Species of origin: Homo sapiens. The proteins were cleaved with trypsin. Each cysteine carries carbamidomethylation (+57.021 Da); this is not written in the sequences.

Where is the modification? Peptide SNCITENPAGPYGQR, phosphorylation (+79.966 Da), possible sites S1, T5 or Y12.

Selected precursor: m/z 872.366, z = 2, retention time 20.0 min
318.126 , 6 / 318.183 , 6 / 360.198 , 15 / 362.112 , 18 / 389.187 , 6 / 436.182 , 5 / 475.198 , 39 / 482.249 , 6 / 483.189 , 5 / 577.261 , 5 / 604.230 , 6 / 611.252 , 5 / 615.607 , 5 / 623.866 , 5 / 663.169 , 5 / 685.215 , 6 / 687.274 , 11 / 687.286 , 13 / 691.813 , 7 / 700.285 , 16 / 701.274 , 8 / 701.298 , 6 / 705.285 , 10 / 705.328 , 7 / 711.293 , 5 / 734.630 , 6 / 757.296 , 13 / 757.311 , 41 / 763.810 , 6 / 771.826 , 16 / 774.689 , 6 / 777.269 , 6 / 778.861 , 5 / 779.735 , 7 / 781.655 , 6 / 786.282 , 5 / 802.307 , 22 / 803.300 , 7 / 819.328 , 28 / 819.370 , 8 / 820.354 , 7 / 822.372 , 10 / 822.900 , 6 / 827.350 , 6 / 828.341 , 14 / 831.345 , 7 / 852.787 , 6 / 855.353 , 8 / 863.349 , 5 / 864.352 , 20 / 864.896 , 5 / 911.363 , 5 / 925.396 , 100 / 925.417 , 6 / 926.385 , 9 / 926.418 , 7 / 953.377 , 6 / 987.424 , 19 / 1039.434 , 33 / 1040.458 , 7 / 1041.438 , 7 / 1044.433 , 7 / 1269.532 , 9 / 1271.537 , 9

Y12 bears the modification, and the peptide is SNCITENPAGPY[+79.9663]GQR. With the modification on Y12 there is a fit to b7 at 819.328, y8 at 925.396 and y9 at 1039.434; with it on T5 there is not. What is seen for b4 at 475.198, y8 at 925.396 and y9 at 1039.434 fits Y12 and does not fit S1.

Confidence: 0.99
Fragment assignments: y3 +GQR at 360.198; y5 +PY[+79.9663] at 700.285; y6 +G at 757.296; y7 +A at 828.341; y8 +P at 925.396; y9 +N at 1039.434; y11 +TE at 1269.532; y12^2 +I at 691.813; y13^2 +C at 771.826; b3 +SNC at 362.112; b4 +I at 475.198; b6 +TE at 705.285; b7 +N at 819.328; b9 +PA at 987.424; b10 +G at 1044.433; b6-H2O at 687.274; b7-NH3 at 802.307; p-H2O^2 at 863.349